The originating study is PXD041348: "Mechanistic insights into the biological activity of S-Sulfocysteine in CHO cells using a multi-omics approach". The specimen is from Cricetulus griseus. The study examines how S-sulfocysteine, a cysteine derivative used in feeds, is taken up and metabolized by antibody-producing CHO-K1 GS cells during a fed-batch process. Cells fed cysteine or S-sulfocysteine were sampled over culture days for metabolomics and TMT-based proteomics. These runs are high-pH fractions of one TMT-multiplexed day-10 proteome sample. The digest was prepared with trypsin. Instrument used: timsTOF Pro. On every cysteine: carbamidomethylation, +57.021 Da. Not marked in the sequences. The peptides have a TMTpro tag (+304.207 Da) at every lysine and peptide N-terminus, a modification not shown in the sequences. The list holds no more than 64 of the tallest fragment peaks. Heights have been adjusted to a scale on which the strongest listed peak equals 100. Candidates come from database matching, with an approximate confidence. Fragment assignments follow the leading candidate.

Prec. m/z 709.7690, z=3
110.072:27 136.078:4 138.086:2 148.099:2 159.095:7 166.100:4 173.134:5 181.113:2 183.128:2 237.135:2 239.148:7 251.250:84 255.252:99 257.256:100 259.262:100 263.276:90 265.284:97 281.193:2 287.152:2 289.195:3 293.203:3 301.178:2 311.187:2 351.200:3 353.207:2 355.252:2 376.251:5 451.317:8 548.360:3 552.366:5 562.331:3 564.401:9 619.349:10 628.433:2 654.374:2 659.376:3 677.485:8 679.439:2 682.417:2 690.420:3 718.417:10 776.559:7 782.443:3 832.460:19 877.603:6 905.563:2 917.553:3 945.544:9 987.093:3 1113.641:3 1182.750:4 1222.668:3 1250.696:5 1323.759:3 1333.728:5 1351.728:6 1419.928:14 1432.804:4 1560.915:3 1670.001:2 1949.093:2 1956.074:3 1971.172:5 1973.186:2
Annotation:
451.317 → y1 +K
564.401 → y2 +I
677.485 → y3 +I
776.559 → y4 +V
877.603 → y5 +T
1182.750 → y8 +PAH
376.251 → b1 +A
562.331 → b2 +W
619.349 → b3 +G
718.417 → b4 +V
832.460 → b5 +N
945.544 → b6 +L
1113.641 → b8 +PA
1250.696 → b9 +H
1351.728 → b10 +T
782.443 → b12^2 +VI
1333.728 → b10-18
1432.804 → b11-18
690.420 → a4
917.553 → a6
110.072 → imm(H)
Best candidate: AWGVNLPAHTVIIK
Confidence: very strong, 99%
Monoisotopic mass: 2126.2861 Da; Precursor error: -0.4 ppm; Share of listed intensity explained: 18%; Bonds covered: 12 of 13; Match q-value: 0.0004; Neutral mass: 2126.285 Da; Peptide ends: one end was not made by the enzyme